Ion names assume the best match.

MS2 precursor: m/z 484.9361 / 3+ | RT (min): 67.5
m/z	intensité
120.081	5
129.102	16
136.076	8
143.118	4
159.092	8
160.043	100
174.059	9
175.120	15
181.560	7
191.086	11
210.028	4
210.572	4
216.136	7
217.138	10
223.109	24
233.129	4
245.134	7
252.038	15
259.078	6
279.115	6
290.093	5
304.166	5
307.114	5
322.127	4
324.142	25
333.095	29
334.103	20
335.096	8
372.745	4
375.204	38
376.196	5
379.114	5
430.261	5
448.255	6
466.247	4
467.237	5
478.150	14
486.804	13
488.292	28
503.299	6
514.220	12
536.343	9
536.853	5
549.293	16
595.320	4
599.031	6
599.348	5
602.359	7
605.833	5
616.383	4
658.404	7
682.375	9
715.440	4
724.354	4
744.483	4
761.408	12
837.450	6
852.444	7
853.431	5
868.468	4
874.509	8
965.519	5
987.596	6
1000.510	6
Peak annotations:
175.120 y1
304.166 y2
375.204 y3
488.292 y4
658.404 y6
761.408 y7
874.509 y8
987.596 y9
852.444 b8
965.519 b9
223.109 a2
136.076 imm Y
ID: SYSKLLCGLLAER
Posterior probability: 99%
Modified residues: none
Chemical formula: C64H109N17O19S
Calculated mass: 1451.7806 Da
Error: +4.0 ppm
Intensity explained: 25%
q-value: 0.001
Protein: Macrophage migration inhibitory factor (MIF, P14174)
Organism: Homo sapiens
Neutral mass: 1451.786 Da
Stretches of unproven order: S1-K4

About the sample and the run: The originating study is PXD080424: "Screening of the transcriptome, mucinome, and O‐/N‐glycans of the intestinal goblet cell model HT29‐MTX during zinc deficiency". The sample derives from Homo sapiens. The protease here was trypsin. Instrument: Orbitrap Eclipse, HCD.